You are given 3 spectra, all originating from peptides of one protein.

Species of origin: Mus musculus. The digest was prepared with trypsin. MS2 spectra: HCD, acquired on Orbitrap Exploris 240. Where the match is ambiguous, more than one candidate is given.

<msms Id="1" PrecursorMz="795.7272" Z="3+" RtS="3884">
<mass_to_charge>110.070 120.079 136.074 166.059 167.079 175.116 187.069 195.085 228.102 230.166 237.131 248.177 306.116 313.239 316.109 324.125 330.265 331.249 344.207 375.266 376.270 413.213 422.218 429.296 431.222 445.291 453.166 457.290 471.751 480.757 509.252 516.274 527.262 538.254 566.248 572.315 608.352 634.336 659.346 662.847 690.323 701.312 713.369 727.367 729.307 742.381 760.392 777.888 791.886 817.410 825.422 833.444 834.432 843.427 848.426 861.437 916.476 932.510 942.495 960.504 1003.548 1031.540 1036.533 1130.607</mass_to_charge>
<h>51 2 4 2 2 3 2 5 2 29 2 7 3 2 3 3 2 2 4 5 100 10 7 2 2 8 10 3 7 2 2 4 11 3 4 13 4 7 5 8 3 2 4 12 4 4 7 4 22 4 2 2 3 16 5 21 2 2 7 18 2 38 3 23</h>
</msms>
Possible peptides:
1) (+229.16)-NLDSTTVAVHGEEIYC(+47.98)K(+229.16) (very likely)
Ions assigned: 110.070 is imm. H; 136.074 is imm. Y; 187.069 is internal GE; 195.085 is internal HG; 230.166 is tag ion; 237.131 is internal VH; 306.116 is internal HGE-H2O; 316.109 is internal GEE; 324.125 is internal HGE; 344.207 is b1; 376.270 is y1; 429.296 is a2; 453.166 is internal HGEE; 457.290 is b2; 509.252 is y2-H2O; 527.262 is y2; 572.315 is b3; 634.336 is b10(2+); 659.346 is b4; 662.847 is b11(2+); 690.323 is y3; 727.367 is b12(2+); 742.381 is b5-H2O; 760.392 is b5; 791.886 is b13(2+); 833.444 is a6; 843.427 is b6-H2O; 848.426 is b14(2+); 861.437 is b6; 932.510 is a7; 942.495 is b7-H2O; 960.504 is b7; 1003.548 is a8; 1031.540 is b8; 1130.607 is b9

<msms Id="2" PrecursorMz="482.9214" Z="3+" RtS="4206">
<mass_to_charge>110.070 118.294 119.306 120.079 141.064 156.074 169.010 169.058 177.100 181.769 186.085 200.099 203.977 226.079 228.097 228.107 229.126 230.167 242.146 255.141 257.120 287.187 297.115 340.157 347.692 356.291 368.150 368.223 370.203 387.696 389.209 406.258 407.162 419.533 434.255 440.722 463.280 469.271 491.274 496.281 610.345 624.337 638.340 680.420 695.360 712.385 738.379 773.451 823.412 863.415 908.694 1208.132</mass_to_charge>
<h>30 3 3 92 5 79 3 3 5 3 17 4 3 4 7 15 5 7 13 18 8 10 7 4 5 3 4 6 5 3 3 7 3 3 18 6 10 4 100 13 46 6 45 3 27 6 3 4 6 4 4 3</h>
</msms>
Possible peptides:
1) (+229.16)-GFGFGQGAGALVH (near certain)
Ions assigned: 110.070 is imm. H; 120.079 is imm. F; 156.074 is y1; 186.085 is internal GQ; 200.099 is internal AGA; 230.167 is tag ion; 242.146 is internal GAL; 255.141 is y2; 257.120 is internal QGA; 287.187 is b1; 368.223 is y3; 406.258 is a2; 434.255 is b2; 463.280 is a3; 491.274 is b3; 496.281 is y5; 610.345 is a4; 624.337 is y7; 638.340 is b4; 695.360 is b5; 823.412 is b6; 863.415 is b7-NH3

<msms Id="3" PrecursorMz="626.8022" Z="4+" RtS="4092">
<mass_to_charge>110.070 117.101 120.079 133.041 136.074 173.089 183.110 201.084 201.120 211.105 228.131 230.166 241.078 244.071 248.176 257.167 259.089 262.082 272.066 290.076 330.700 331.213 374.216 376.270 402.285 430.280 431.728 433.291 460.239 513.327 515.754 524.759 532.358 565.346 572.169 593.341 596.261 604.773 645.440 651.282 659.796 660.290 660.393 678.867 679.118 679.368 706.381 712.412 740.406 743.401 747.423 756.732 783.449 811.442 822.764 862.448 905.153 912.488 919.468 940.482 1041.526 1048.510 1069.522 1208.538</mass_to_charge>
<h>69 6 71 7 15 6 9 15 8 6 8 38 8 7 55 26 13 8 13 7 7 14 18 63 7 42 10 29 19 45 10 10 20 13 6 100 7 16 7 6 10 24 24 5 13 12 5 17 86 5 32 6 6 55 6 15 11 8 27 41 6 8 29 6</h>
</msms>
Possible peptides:
1) (+229.16)-TVYFAEEVQC(+57.02)EGN(+0.98)SFHK(+229.16) (near certain)
Ions assigned: 110.070 is imm. H; 120.079 is imm. F; 133.041 is imm. C(cam); 136.074 is imm. Y; 173.089 is internal AE-CO; 201.084 is internal AE; 228.131 is internal VQ; 230.166 is tag ion; 241.078 is internal EE-H2O; 257.167 is y2(2+); 259.089 is internal EE; 262.082 is internal C(+57.02)E-CO; 272.066 is internal C(+57.02)E-H2O; 290.076 is internal C(+57.02)E; 330.700 is y3(2+); 331.213 is b1; 374.216 is y4(2+); 376.270 is y1; 402.285 is a2; 430.280 is b2; 431.728 is y5(2+); 460.239 is y6(2+); 513.327 is y2; 515.754 is y7-H2O(2+); 524.759 is y7(2+); 565.346 is a3; 593.341 is b3; 596.261 is y8-NH3(2+); 604.773 is y8(2+); 659.796 is y9-H2O(2+); 660.290 is y9-NH3(2+); 660.393 is y3; 712.412 is a4; 740.406 is b4; 747.423 is y4; 783.449 is a5; 811.442 is b5; 862.448 is y5; 912.488 is a6; 919.468 is y6; 940.482 is b6; 1041.526 is a7; 1048.510 is y7; 1069.522 is b7; 1208.538 is y8

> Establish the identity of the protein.
Cysteine and glycine-rich protein 1 (Csrp1, P97315).

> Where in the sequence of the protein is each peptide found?
TVYFAEEVQCEGNSFHK (16-32), NLDSTTVAVHGEEIYCK (43-59), GFGFGQGAGALVH (179-191).

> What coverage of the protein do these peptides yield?
24% (47 of 193 residues).